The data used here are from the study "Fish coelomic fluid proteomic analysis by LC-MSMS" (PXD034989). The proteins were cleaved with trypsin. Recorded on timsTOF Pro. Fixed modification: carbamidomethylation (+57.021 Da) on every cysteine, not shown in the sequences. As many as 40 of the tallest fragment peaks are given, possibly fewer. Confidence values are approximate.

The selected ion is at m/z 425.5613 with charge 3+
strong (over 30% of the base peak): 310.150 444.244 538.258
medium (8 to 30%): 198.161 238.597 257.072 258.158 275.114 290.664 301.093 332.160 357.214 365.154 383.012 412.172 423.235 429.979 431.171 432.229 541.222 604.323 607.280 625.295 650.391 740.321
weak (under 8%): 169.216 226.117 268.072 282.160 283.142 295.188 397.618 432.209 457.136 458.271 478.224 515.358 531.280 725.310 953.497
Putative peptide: [Gln->pyro-Glu]-QAQLNSDKLFK
Reliability: 0.60
Lower-ranked matches: other, 0.40
Annotated peaks:
538.258  b5
444.244  SDKL internal
357.214  DKL internal
740.321  b7
650.391  y5
625.295  b6
607.280  b6-18
283.142  a3